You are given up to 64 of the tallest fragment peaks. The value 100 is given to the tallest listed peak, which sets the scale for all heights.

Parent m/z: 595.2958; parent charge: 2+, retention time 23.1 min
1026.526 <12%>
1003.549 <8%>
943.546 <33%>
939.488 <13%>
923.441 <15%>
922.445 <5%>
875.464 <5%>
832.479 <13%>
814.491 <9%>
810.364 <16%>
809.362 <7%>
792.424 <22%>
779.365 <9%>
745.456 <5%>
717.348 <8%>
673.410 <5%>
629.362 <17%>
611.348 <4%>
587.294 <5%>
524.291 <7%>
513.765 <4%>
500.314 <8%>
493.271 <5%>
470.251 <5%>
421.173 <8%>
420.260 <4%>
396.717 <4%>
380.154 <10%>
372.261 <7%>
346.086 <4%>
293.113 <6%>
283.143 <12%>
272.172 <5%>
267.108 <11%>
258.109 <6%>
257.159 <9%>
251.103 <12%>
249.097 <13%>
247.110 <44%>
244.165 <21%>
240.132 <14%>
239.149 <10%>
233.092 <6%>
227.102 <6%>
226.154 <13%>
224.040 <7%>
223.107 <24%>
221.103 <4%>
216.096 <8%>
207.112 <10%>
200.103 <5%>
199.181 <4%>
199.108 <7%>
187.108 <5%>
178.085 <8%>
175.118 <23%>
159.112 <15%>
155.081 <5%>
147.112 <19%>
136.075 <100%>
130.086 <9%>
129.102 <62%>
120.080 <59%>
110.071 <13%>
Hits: {"YSFYEQKPK": "confident"}
Modified residues: none
Elemental formula: C57H80N12O16
Matched intensity: 53%
Neutral mass: 1188.577 Da
Order not shown by the fragments: none
Fragment assignments:
147.112,y1 +K
244.165,y2 +P
372.261,y3 +K
500.314,y4 +Q
629.362,y5 +E
792.424,y6 +Y
396.717,y6^2
939.488,y7 +F
470.251,y7^2
1026.526,y8 +S
513.765,y8^2
251.103,b2 +YS
129.102,y1-18
130.086,y1-17
226.154,y2-18
611.348,y5-18
233.092,b2-18
223.107,a2
257.159,internal QK
258.109,internal EQ
293.113,internal YE
421.173,internal YEQ
120.080,immonium F
136.075,immonium Y

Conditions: enzyme=trypsin. The instrument in this experiment was Orbitrap Exploris 480; ions were fragmented by HCD.